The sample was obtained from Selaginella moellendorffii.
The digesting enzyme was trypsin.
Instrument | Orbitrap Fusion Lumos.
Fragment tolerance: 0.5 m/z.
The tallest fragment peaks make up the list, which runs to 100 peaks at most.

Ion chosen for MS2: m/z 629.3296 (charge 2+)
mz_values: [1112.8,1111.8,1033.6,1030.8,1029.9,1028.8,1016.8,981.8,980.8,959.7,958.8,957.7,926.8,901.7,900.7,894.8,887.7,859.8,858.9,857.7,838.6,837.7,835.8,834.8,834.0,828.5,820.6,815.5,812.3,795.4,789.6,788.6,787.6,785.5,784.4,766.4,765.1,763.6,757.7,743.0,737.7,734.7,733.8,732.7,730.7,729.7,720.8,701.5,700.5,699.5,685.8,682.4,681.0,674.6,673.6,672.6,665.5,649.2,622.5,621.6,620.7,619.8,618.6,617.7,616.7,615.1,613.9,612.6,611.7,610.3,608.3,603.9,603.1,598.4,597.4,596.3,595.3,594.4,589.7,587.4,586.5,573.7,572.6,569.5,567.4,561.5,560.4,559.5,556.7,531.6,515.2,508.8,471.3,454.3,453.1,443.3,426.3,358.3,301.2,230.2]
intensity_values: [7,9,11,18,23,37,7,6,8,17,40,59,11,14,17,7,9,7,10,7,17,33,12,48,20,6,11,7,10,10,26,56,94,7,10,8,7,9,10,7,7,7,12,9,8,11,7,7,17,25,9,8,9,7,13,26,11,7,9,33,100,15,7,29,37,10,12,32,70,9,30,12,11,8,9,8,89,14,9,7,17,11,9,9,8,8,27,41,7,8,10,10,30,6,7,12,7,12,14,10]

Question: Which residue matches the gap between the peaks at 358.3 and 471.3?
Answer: They sit 113.0 apart, and that matches leucine or isoleucine (L/I) (residue mass 113.1).

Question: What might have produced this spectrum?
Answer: NDAGLDIPALMK - 0.99

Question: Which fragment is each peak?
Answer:
620.7	precursor-18(2+)
787.6	y7
957.7	y9
788.6	y7 13C
559.5	y5
958.8	y9 13C
1028.8	y10
471.3	b5
672.6	y6
699.5	b7
1029.9	y10 13C
586.5	b6
900.7	y8
301.2	b3
673.6	y6 13C
358.3	b4
443.3	a5
230.2	b2
515.2	y10(2+)
572.6	y11(2+)
1111.8	b11
682.4	b7-17
980.8	b10
587.4	b6 13C
1112.8	b11 13C
981.8	b10 13C